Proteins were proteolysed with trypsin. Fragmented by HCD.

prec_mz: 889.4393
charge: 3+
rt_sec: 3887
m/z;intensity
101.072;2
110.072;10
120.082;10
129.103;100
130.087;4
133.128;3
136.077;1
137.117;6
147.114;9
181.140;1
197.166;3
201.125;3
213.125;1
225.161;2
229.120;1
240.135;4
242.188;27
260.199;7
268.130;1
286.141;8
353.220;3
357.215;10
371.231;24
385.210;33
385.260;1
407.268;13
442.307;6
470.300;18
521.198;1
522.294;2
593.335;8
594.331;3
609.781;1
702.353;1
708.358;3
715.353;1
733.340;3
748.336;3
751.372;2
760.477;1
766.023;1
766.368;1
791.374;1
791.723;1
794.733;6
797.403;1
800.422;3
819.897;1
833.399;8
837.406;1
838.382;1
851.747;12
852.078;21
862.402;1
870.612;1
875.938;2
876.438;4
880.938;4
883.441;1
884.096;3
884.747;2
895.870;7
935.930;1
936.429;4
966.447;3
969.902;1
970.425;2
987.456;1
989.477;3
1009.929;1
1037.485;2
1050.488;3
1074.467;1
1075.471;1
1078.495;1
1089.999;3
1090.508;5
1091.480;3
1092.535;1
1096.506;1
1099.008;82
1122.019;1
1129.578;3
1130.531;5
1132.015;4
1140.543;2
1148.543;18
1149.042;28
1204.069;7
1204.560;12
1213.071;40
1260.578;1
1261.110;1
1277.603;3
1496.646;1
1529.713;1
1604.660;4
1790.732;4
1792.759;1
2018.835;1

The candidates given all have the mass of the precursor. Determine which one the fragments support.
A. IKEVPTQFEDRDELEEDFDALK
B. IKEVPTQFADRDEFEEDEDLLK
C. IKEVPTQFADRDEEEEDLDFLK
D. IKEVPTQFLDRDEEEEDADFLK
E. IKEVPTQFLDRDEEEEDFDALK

Answer: D (IKEVPTQFLDRDEEEEDADFLK). Totals of matched b and y ions: 18 for A, 15 for B, 17 for C, 21 for D and 19 for E.

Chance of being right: 0.99
Peak identities:
129.103  y(1)-18
1099.008  y(18)^2
1213.071  y(20)^2
1149.042  y(19)^2 isotope
242.188  b(2)
371.231  b(3)
852.078  y(21)^3 isotope
470.300  b(4)
1148.543  y(19)^2
407.268  y(3)
1204.560  y(20)-17^2
851.747  y(21)^3
357.215  int KEV
120.082  imm F
147.114  y(1)
593.335  y(5)
260.199  y(2)
1204.069  b(20)^2
442.307  a(4)
1130.531  b(19)^2
1090.508  y(18)-17^2
130.087  y(1)-17
748.336  y(12)^2
1050.488  y(17)^2
708.358  y(6)
1089.999  y(18)-18^2
201.125  int EV-28
353.220  b(3)-18
966.447  y(8)
225.161  b(2)-17
522.294  y(4)
1037.485  b(17)^2
101.072  imm Q
883.441  prec-18^3
862.402  y(14)^2
702.353  int PTQFLD
935.930  y(15)^2
1122.019  b(19)-17^2
229.120  int EV
837.406  y(7)